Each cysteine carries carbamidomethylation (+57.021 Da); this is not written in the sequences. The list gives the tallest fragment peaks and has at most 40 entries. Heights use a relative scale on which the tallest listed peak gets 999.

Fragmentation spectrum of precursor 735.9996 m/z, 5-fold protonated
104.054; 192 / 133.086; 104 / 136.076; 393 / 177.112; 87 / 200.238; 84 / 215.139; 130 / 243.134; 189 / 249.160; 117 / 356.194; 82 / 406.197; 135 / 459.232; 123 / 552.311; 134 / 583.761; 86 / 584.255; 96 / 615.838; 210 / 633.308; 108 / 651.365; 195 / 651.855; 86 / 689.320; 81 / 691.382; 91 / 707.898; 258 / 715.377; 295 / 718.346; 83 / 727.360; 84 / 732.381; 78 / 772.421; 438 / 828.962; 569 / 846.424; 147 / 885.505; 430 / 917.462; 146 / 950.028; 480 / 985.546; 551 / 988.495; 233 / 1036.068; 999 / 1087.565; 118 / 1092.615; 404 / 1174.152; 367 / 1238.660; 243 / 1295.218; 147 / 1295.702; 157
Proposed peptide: VGAGAPVYMAAVLEYLTAEILELAGNAARDNKKTR [almost certain, 99%]
Molecular formula: C162H267N45O50S
Error: +4.4 ppm
Intensity explained: 85%
Bond coverage: 19 of 34
Measured neutral mass: 3674.962 Da
Order taken from the database: V1-A5, P6-V7, G25-R35
Marked peaks: {"imm(M)": 104.054, "imm(Y)": 136.076, "internal-LT": 215.139, "internal-LE": 243.134, "b_5": 356.194, "internal-LEY": 406.197, "b_7": 552.311, "y_11 2+": 615.838, "internal-PVYMAA": 633.308, "y_12 2+": 651.365, "y_13 2+": 707.898, "b_8": 715.377, "y_14 2+": 772.421, "y_15 2+": 828.962, "b_9": 846.424, "y_16 2+": 885.505, "b_10": 917.462, "y_17 2+": 950.028, "y_18 2+": 985.546, "b_11": 988.495, "y_19 2+": 1036.068, "b_12": 1087.565, "y_20 2+": 1092.615, "y_21 2+": 1174.152, "y_22 2+": 1238.660, "y_23 2+": 1295.218}

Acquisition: Organism of origin: Homo sapiens. Conditions of this sample: strain: HEK293; material: cells; fraction: 14. Proteins were subjected to digestion with trypsin. For these spectra the fragmentation method was HCD.